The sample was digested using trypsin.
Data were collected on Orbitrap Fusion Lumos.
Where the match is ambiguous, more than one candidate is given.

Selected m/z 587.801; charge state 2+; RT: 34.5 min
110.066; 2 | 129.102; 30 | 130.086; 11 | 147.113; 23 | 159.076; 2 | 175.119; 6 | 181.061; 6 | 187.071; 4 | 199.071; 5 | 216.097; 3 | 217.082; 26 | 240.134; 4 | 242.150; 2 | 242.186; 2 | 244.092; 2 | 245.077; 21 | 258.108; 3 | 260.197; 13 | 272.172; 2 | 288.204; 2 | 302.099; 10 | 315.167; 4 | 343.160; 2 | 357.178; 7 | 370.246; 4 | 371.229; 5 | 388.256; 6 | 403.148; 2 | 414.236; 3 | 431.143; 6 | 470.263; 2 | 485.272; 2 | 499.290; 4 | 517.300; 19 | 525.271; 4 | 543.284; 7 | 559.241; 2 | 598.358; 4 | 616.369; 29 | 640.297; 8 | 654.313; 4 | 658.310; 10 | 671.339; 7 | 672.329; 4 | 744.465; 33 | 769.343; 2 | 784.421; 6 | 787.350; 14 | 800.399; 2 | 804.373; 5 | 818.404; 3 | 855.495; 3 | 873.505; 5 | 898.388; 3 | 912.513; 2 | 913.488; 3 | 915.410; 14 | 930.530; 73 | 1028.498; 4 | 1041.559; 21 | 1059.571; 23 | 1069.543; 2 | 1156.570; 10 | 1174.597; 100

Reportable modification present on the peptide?
No, none.

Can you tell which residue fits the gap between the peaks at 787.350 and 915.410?
The observed gap, 128.060, agrees with the residue mass of glutamine (Q), 128.059.

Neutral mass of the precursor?
1173.587 Da. Working: subtract the proton mass 1.00728 from the m/z, then multiply by 2.

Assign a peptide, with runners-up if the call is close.
DEGEKVEQLK
Posterior probability: 99%

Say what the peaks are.
1174.597: prec
930.530: y8
744.465: y6
129.102: y1-18
616.369: y5
217.082: a2
1059.571: y9
147.113: y1
1041.559: y9-18
245.077: b2
517.300: y4
915.410: b8
787.350: b7
260.197: y2
130.086: y1-17
658.310: b6
302.099: b3
640.297: b6-18
357.178: internal-VEQ
388.256: y3
431.143: b4
873.505: y7
371.229: y3-17
187.071: internal-EG
499.290: y4-18
598.358: y5-18
1028.498: b9
370.246: y3-18
315.167: internal-GEK
414.236: internal-GEKV
855.495: y7-18
898.388: b8-17
258.108: internal-EQ
242.186: y2-18
470.263: internal-VEQL
559.241: b5
242.150: internal-QL
769.343: b7-18
403.148: a4
912.513: y8-18
485.272: internal-KVEQ
159.076: internal-EG-28

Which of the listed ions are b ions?
b2, b3, b4, b5, b6, b7, b8 and b9.